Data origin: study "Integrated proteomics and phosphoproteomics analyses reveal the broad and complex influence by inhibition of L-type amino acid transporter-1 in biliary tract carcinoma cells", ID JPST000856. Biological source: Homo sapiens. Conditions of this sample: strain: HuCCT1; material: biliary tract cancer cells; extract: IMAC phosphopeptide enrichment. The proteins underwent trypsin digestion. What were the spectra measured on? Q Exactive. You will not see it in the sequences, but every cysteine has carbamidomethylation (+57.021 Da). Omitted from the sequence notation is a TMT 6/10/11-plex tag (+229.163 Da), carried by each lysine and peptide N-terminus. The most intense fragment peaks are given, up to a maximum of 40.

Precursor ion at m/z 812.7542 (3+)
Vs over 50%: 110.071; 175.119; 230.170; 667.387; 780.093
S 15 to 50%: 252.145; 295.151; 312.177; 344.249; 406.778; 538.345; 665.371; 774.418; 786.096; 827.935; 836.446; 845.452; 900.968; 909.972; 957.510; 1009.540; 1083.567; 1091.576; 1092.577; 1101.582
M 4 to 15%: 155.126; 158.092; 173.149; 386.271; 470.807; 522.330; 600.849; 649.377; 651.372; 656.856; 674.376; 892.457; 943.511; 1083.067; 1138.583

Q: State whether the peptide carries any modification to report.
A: Yes, the peptide is modified: phosphorylation on S3.

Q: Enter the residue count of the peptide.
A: Residues: 15.

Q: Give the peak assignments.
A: y1 +R (175.119) | y2 +H (312.177) | y4 +LI (538.345) | y5 +E (667.387) | y8 +VQD (1009.540) | y9 +E (1138.583) | b1 +R (386.271) | y1-NH3 (158.092) | y2-NH3 (295.151) | y5-H2O (649.377) | y7-H2O (892.457) | b3-H3PO4^2 (406.778) | b4-H3PO4^2 (470.807) | b6-H3PO4^2 (600.849) | b7-H3PO4^2 (665.371) | b10-H3PO4^2 (836.446) | b11-H3PO4^2 (900.968) | b12-H3PO4^2 (957.510) | precursor-H3PO4^3 (780.093) | imm(H) (110.071) | intact tag (230.170)

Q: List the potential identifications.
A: RKS[Phospho]QMEEVQDELIHR (0.99)

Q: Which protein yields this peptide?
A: Epidermal growth factor receptor kinase substrate 8 (EPS8, Q12929), residues 683 to 697.

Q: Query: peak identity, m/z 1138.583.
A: What appears at m/z 1138.583 is y9, namely the last 9 residues (EVQDELIHR), charge 1+.

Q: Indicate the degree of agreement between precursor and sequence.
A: Theoretical m/z = 812.7539, thus error = +0.4 ppm.